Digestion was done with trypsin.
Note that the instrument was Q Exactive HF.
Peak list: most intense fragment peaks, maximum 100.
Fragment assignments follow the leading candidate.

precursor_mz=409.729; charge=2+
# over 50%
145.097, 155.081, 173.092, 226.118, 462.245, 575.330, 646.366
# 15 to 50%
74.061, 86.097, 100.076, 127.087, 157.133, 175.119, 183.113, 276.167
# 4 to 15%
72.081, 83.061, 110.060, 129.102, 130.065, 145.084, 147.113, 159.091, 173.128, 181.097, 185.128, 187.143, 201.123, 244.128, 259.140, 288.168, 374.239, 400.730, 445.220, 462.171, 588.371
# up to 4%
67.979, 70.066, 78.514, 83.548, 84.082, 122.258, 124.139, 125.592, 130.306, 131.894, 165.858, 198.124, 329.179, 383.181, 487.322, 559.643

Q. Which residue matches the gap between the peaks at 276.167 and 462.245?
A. Between the peaks lies a gap of 186.078, matching tryptophan (W), for which the residue mass is 186.079.

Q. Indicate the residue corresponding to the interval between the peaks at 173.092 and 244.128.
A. The two peaks differ by 71.036; this matches alanine (A), residue mass 71.037.

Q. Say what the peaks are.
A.
74.061 imm(T)
86.097 imm(L/I)
145.097 a2
155.081 b2-H2O
157.133 int AL-CO
159.091 imm(W)
173.092 b2
175.119 y1
185.128 int AL
226.118 b3-H2O
244.128 b3
259.140 y2-NH3
276.167 y2
288.168 y4++
445.220 y3-NH3
462.245 y3
575.330 y4
646.366 y5

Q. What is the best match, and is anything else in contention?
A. ATALWTR
Confidence in the match: 98%
Other possibilities: none

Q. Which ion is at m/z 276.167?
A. m/z 276.167 is labelled y2, which refers to the last 2 residues (TR), charge 1+.